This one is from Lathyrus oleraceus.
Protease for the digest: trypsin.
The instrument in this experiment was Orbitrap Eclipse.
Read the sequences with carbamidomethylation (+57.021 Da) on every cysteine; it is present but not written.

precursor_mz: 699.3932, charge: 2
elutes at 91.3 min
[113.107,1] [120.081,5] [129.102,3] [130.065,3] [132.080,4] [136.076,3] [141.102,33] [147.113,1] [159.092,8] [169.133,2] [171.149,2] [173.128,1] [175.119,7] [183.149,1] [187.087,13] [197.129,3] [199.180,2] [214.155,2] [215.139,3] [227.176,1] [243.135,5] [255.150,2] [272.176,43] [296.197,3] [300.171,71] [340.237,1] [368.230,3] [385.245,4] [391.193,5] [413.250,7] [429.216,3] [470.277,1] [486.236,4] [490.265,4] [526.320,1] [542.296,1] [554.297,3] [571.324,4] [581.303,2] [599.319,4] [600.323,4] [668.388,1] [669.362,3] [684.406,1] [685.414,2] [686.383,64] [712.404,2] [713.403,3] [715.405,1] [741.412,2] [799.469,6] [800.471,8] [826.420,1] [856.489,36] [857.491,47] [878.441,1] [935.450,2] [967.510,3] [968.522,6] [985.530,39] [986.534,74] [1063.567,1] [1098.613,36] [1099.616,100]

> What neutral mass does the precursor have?
The m/z less the proton mass (1.00728), all multiplied by 2, is 1396.772 Da.

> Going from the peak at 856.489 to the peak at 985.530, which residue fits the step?
A residue mass of 129.043, that of glutamate (E), matches the observed gap of 129.041.

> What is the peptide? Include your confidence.
LWIEGLPVVSER [secure, 99%]

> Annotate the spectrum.
159.092 → immonium W
169.133 → int PV-CO
175.119 → y1
197.129 → int PV
215.139 → int IE-CO
243.135 → int IE
272.176 → a2
296.197 → int PVV
300.171 → b2
391.193 → y3
429.216 → int WIE
486.236 → int WIEG
490.265 → y4
542.296 → b4
571.324 → y5-H2O
581.303 → b5-H2O
599.319 → b5
669.362 → y6-NH3
684.406 → a6
686.383 → y6
712.404 → b6
799.469 → y7
856.489 → y8
985.530 → y9
1098.613 → y10

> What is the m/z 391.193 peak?
The peak at m/z 391.193 belongs to y3, i.e. the last 3 residues (SER), charge 1+.